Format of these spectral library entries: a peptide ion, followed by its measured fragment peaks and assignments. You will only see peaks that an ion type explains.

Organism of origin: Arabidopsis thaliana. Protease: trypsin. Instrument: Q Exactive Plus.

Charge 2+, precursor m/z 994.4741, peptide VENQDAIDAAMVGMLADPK
147.1127 13 = y1
201.1233 17 = a2
226.0820 16 = internal EN-H2O
226.1547 14 = y2-H2O
229.1182 28 = b2
243.1088 29 = internal NQ
244.0920 10 = internal EN
244.1655 100 = y2
300.1553 9 = internal DAI
315.1294 6 = internal QDA
343.1609 16 = b3
358.1351 25 = internal NQD
359.1933 11 = y3
389.1479 10 = internal DAAM
429.1716 19 = internal NQDA
430.2283 13 = y4
471.2177 11 = b4
543.3134 16 = y5
569.2233 8 = b5-NH3
586.2463 14 = b5
640.2543 13 = b6-NH3
657.2805 16 = b6
674.3515 11 = y6
731.3759 44 = y7
770.3675 7 = b7
830.4456 23 = y8
961.4863 23 = y9
1032.5221 27 = y10
1103.5588 24 = y11
1218.5856 64 = y12
1331.6729 32 = y13
1402.7070 18 = y14
1517.7311 22 = y15
Chance of being right: 99%

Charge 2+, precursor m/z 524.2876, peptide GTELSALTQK
74.0607 13 = Imm-T
84.0449 13 = Imm-E-H2O
84.0812 31 = Imm-K-NH3
86.0969 80 = Imm-L/I
102.0553 40 = Imm-E
129.1022 53 = y1-H2O
131.0814 54 = a2
141.0657 39 = b2-H2O
147.1127 29 = y1
159.0763 100 = b2
258.1440 15 = y2-NH3
270.1082 41 = b3-H2O
275.1713 9 = y2
288.1184 19 = b3
376.2183 25 = y3
489.3020 14 = y4
560.3395 13 = y5
647.3710 70 = y6
760.4569 21 = y7
Chance of being right: 99%

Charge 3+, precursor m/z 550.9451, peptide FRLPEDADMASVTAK
120.0810 61 = Imm-F
129.1022 100 = y1-H2O
130.0862 14 = y1-NH3
147.1127 29 = y1
201.1234 16 = y2-NH3
218.1495 10 = y2
304.1745 9 = b2
319.1969 16 = y3
379.6928 10 = b6²⁺
417.2591 12 = b3
505.3004 30 = y5
559.3101 14 = y6-NH3
576.3353 45 = y6
643.3553 15 = b5
707.3767 23 = y7
708.3266 15 = b13-H2O²⁺
758.3811 38 = b6
822.4022 13 = y8
944.4495 46 = b8
Chance of being right: 99%